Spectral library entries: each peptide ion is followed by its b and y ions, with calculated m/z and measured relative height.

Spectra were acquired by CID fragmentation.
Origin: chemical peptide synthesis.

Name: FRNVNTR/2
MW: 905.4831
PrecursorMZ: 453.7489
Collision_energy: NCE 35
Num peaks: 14
175.119 26 y1
245.143 8 y4 2+
259.148 10 b4 2+
276.167 11 y2
304.177 20 b2
366.693 2 b6 2+
380.215 12 y6 2+
390.210 20 y3
418.220 13 b3
489.278 31 y4
517.288 17 b4
603.321 100 y5
631.331 31 b5
732.379 24 b6

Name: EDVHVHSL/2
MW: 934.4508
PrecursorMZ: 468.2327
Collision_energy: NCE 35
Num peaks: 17
219.134 40 y2
245.077 14 b2
296.664 21 y5 2+
344.145 5 b3
346.198 87 y6 2+
356.193 22 y3
359.169 18 b6 2+
402.685 100 b7 2+
403.711 17 y7 2+
455.261 31 y4
481.204 13 b4
580.273 11 b5
592.320 35 y5
691.389 15 y6
717.331 29 b6
804.363 10 b7
806.416 2 y7

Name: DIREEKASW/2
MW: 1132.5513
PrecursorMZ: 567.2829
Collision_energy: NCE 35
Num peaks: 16
205.097 6 y1
292.129 13 y2
363.166 1 y3
385.219 2 b3
386.203 1 b6 2+
421.722 4 b7 2+
453.227 3 y7 2+
465.238 15 b8 2+
491.261 3 y4
509.769 100 y8 2+
514.262 4 b4
620.304 2 y5
643.305 6 b5
771.400 12 b6
842.437 12 b7
929.469 3 b8

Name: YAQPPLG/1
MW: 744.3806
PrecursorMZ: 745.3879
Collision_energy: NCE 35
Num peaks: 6
286.176 11 y3
363.166 3 b3
460.219 100 b4
557.272 7 b5
582.325 4 y6
670.356 29 b6

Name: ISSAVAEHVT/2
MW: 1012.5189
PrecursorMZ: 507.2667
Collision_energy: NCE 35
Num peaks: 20
201.123 7 b2
219.134 2 y2
288.155 2 b3
356.193 6 y3
359.193 3 b4
363.693 1 y7 2+
398.203 50 b8 2+
447.738 12 b9 2+
450.725 11 y9 2+
458.261 13 b5
485.235 100 y4
529.298 5 b6
556.273 29 y5
655.341 13 y6
658.341 4 b7
726.378 3 y7
795.400 5 b8
813.410 20 y8
894.468 8 b9
900.442 6 y9

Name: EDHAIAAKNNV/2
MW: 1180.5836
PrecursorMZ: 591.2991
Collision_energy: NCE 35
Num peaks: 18
346.172 12 y3
354.669 3 b7 2+
382.136 15 b3
453.173 41 b4
469.264 68 y9 2+
474.267 41 y4
475.738 9 b9 2+
526.778 12 y10 2+
532.760 94 b10 2+
545.304 82 y5
566.257 82 b5
616.341 100 y6
637.294 26 b6
708.331 50 b7
729.425 68 y7
800.462 26 y8
836.426 15 b8
950.469 9 b9

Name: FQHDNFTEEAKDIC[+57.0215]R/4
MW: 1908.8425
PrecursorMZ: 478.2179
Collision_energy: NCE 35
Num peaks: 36
175.119 1 y1
231.123 3 y5 3+
264.614 4 b4 2+
276.134 4 b2
282.134 1 y4 2+
321.635 4 b5 2+
335.150 6 y2
346.181 4 y5 2+
374.513 11 y9 3+
381.700 60 y6 2+
395.169 10 b6 2+
413.193 5 b3
423.536 11 y10 3+
445.693 5 b7 2+
446.221 25 y7 2+
448.234 6 y3
449.870 3 b11 3+
461.550 9 y11 3+
488.213 3 b12 3+
510.743 48 y8 2+
528.220 5 b4
545.579 14 y13 3+
561.266 100 y9 2+
563.261 14 y4
574.736 8 b9 2+
588.265 6 y14 3+
610.254 3 b10 2+
634.801 19 y10 2+
642.263 10 b5
674.302 2 b11 2+
691.356 8 y5
731.815 2 b12 2+
749.336 1 y12 2+
762.393 1 y6
789.331 6 b6
890.379 1 b7

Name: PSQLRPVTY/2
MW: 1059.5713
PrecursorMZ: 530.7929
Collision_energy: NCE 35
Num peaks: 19
182.081 37 y1
185.092 9 b2
283.129 28 y2
291.672 2 b5 2+
313.151 11 b3
340.198 11 b6 2+
382.197 2 y3
389.732 11 b7 2+
426.235 22 b4
438.751 4 y7 2+
440.256 100 b8 2+
479.250 39 y4
582.336 52 b5
635.351 31 y5
748.435 33 y6
778.457 46 b7
876.494 33 y7
879.505 37 b8
963.526 22 y8

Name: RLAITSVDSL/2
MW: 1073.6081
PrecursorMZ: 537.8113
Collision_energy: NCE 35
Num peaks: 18
219.134 19 y2
270.192 4 b2
334.161 19 y3
341.230 6 b3
371.235 6 b7 2+
428.748 14 b8 2+
433.229 6 y4
454.314 51 b4
472.264 100 b9 2+
520.261 71 y5
555.361 26 b5
621.309 28 y6
642.393 19 b6
734.393 4 y7
741.462 79 b7
805.430 1 y8
856.489 56 b8
943.521 29 b9

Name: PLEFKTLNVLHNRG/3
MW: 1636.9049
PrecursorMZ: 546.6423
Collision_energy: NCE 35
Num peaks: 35
211.144 9 b2
232.140 1 y2
242.125 6 y4 2+
298.667 5 y5 2+
340.187 9 b3
346.183 9 y3
348.201 3 y6 2+
358.703 1 b6 2+
405.222 4 y7 2+
415.245 2 b7 2+
461.764 6 y8 2+
472.266 10 b8 2+
483.242 36 y4
487.255 10 b4
512.288 19 y9 2+
521.800 23 b9 2+
576.336 13 y10 2+
578.342 4 b10 2+
596.326 18 y5
615.350 3 b5
646.872 4 b11 2+
649.870 34 y11 2+
695.395 11 y6
703.893 5 b12 2+
714.391 100 y12 2+
716.398 6 b6
770.933 39 y13 2+
781.944 5 b13 2+
809.438 7 y7
829.482 2 b7
922.522 3 y8
943.525 2 b8
1023.569 3 y9
1042.593 2 b9
1155.677 2 b10

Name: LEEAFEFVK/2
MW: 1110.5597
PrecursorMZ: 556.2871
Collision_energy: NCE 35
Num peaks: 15
243.134 32 b2
246.181 1 y2
372.177 7 b3
393.250 5 y3
443.214 7 b4
499.745 2 y8 2+
522.292 8 y4
590.282 3 b5
669.361 19 y5
719.325 2 b6
740.398 23 y6
866.393 2 b7
869.440 100 y7
965.461 6 b8
998.483 6 y8

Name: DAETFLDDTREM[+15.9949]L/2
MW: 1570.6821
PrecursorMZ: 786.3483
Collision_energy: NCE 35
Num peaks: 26
279.137 7 y2
316.114 6 b3
390.681 7 y6 2+
408.180 13 y3
417.162 15 b4
504.737 1 y8 2+
564.230 50 b5
578.271 2 y9 2+
582.762 3 b10 2+
628.795 9 y10 2+
647.283 19 b11 2+
665.329 27 y5
677.314 46 b6
693.316 16 y11 2+
720.801 84 b12 2+
728.835 3 y12 2+
780.356 4 y6
792.341 3 b7
895.383 85 y7
907.368 11 b8
1008.467 100 y8
1155.535 33 y9
1164.517 43 b10
1256.583 18 y10
1293.559 24 b11
1440.595 1 b12